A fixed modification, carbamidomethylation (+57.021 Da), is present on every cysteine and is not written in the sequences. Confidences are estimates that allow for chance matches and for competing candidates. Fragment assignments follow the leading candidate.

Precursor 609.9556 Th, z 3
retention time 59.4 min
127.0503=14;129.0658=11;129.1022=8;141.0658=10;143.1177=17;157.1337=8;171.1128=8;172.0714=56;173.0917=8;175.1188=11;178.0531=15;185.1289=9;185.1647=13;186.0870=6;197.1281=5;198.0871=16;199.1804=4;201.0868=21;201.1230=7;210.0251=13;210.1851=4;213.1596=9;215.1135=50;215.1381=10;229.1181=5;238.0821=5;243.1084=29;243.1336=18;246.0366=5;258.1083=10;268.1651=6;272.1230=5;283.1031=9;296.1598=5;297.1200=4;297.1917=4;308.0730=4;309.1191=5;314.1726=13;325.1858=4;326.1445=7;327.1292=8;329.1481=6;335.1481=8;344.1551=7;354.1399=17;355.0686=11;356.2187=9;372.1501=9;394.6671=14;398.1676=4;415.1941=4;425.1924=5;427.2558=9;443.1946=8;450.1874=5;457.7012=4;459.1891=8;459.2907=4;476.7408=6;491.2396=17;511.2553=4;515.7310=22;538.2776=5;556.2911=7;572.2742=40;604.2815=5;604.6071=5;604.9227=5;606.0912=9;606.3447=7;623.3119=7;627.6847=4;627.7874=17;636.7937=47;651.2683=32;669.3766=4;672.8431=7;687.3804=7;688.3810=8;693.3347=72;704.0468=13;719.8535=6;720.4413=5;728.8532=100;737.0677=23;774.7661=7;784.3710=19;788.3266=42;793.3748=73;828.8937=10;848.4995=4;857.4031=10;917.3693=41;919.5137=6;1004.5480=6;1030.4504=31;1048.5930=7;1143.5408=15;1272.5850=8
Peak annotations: y(1) +R (175.1188), y(2) +C (335.1481), y(4) +GV (491.2396), y(5) +C (651.2683), y(6) +H (788.3266), y(6)++ (394.6671), y(7) +E (917.3693), y(7)++ (459.1891), y(8) +L (1030.4504), y(8)++ (515.7310), y(9) +L (1143.5408), y(9)++ (572.2742), y(10) +E (1272.5850), y(10)++ (636.7937), y(11)++ +L (693.3347), y(12)++ +A (728.8532), y(13)++ +E (793.3748), y(14)++ +A (828.8937), y(15)++ +G (857.4031), b(3) +GGG (172.0714), b(4) +A (243.1084), b(5) +E (372.1501), y(7)-H2O++ (450.1874), y(10)-H2O++ (627.7874), y(12)-H2O++ (719.8535), y(13)-H2O++ (784.3710), b(5)-H2O (354.1399), a(4) (215.1135), a(5) (344.1551), precursor-NH3+++ (604.2815), int. GA (129.0658), int. AL-CO (157.1337), int. AE-CO (173.0917), int. AL (185.1289), int. GGA (186.0870), int. AE (201.0868), int. LE-CO (215.1381), int. LE (243.1336), int. GAE (258.1083), int. AEA (272.1230), int. EAL-H2O (296.1598), int. EAL (314.1726), int. LEL (356.2187), int. ALEL (427.2558)
Proposed peptide: GGGAEALELLEHCGVCR [99%]
Cleavages seen: 14 of 16
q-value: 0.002
Protein match: Transcription intermediary factor 1-beta (TRIM28, Q13263)
Residues: 53-69
Organism: Homo sapiens
Neutral mass: 1826.845 Da
Termini: one end was not made by the enzyme

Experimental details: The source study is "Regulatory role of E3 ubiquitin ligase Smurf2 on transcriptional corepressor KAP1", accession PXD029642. Species: Homo sapiens. Proteolysis was carried out with trypsin. Data were collected with HCD fragmentation on Q Exactive.